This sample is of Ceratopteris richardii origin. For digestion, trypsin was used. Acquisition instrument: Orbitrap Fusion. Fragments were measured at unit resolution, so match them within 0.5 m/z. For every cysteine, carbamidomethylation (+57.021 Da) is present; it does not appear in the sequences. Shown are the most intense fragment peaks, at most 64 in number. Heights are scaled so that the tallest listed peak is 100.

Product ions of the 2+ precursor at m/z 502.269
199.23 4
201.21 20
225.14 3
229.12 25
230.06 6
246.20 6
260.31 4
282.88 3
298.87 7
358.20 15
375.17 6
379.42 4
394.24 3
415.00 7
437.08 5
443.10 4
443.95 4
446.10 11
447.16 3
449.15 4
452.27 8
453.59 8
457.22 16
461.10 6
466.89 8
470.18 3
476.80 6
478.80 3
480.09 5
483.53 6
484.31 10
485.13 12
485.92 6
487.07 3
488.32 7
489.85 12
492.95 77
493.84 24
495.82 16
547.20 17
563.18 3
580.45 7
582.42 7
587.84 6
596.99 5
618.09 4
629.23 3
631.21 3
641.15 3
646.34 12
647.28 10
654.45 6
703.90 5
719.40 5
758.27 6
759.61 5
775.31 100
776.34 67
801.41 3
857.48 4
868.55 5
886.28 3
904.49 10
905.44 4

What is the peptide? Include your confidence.
VEEVTAEVK
Probability correct: 99%

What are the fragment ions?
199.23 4 unknown
201.21 20 a2
225.14 3 unknown
229.12 25 b2
230.06 6 unknown
246.20 6 y2
260.31 4 unknown
282.88 3 unknown
298.87 7 unknown
358.20 15 b3
375.17 6 y3
379.42 4 unknown
394.24 3 unknown
415.00 7 unknown
437.08 5 unknown
443.10 4 unknown
443.95 4 unknown
446.10 11 y4
447.16 3 y4 iso1
449.15 4 unknown
452.27 8 unknown
453.59 8 unknown
457.22 16 b4
461.10 6 unknown
466.89 8 unknown
470.18 3 unknown
476.80 6 unknown
478.80 3 unknown
480.09 5 unknown
483.53 6 unknown
484.31 10 unknown
485.13 12 unknown
485.92 6 unknown
487.07 3 unknown
488.32 7 unknown
489.85 12 unknown
492.95 77 precursor-H2O++
493.84 24 unknown
495.82 16 unknown
547.20 17 y5
563.18 3 unknown
580.45 7 unknown
582.42 7 unknown
587.84 6 unknown
596.99 5 unknown
618.09 4 unknown
629.23 3 unknown
631.21 3 unknown
641.15 3 unknown
646.34 12 y6
647.28 10 unknown
654.45 6 unknown
703.90 5 unknown
719.40 5 unknown
758.27 6 unknown
759.61 5 unknown
775.31 100 y7
776.34 67 unknown
801.41 3 unknown
857.48 4 b8
868.55 5 unknown
886.28 3 unknown
904.49 10 y8
905.44 4 y8 iso1

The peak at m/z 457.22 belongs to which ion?
The peak at m/z 457.22 is the ion b4, which here means the first 4 residues (VEEV), charge 1+.

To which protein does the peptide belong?
H15 domain-containing protein (KP509_16G062000, A0A8T2T0U7), residues 8 to 16.

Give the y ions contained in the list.
y2, y3, y4, y5, y6, y7 and y8.

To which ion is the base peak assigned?
The annotation at m/z 775.31 is y7, which stands for the last 7 residues (EVTAEVK), charge 1+.